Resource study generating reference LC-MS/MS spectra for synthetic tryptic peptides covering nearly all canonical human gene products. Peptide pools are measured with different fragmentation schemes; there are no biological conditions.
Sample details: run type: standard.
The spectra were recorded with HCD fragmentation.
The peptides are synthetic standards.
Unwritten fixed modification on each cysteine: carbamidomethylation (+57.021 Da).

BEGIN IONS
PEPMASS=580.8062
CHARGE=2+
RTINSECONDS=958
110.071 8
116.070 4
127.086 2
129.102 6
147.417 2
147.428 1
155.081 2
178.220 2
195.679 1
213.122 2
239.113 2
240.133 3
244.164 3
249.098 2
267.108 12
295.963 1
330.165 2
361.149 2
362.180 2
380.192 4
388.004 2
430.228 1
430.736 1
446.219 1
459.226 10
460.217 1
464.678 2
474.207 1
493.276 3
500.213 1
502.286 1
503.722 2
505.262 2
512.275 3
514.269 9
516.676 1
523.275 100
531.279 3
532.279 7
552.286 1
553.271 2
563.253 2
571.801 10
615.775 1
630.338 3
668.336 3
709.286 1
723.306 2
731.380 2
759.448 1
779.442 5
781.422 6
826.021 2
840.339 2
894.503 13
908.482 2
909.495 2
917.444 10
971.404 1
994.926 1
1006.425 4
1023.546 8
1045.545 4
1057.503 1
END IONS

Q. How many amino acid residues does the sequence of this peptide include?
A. A total of 10 residues.

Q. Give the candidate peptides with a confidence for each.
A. HEIIHTGEKP
Probability correct: 99%

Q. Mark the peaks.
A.
* 116.07 = y1 +P
* 244.16 = y2 +K
* 430.23 = y4 +GE
* 531.28 = y5 +T
* 668.34 = y6 +H
* 781.42 = y7 +I
* 894.50 = y8 +I
* 1023.55 = y9 +E
* 512.28 = y9^2
* 267.11 = b2 +HE
* 380.19 = b3 +I
* 493.28 = b4 +I
* 630.34 = b5 +H
* 731.38 = b6 +T
* 917.44 = b8 +GE
* 459.23 = b8^2
* 1045.55 = b9 +K
* 523.28 = b9^2
* 249.10 = b2-18
* 362.18 = b3-18
* 514.27 = b9-18^2
* 239.11 = a2
* 571.80 = precursor-18^2
* 110.07 = immonium H